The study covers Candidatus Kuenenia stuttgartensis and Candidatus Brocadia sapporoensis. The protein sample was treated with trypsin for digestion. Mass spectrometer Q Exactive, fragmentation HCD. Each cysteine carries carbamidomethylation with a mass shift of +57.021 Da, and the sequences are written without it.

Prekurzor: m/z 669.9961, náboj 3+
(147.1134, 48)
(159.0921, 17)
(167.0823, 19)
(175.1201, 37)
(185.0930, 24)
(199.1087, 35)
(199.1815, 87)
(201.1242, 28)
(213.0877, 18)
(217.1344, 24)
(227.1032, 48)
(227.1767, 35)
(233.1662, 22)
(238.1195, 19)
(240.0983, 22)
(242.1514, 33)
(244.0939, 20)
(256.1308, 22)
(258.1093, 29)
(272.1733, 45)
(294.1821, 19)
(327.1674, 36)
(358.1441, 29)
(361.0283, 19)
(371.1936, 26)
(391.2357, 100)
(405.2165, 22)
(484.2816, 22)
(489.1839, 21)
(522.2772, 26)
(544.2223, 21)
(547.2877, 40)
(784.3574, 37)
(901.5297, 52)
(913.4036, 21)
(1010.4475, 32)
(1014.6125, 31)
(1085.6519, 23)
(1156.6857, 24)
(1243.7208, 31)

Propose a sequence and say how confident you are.
- IIEQINEGTPEMMMPFK (secure, 99%)

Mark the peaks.
147.1134 y1
294.1821 y2
391.2357 y3
522.2772 y4
784.3574 y6
913.4036 y7
1010.4475 y8
227.1767 b2
484.2816 b4
199.1815 a2
238.1195 GTP-H2O internal
256.1308 GTP internal
358.1441 PEM internal
371.1936 IEQ internal
489.1839 PEMM internal

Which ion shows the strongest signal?
The peak at m/z 391.2357 is y3: the last 3 residues (PFK), charge 1+.

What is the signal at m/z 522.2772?
The peak at m/z 522.2772 is assigned to y4, which represents the last 4 residues (MPFK), charge 1+.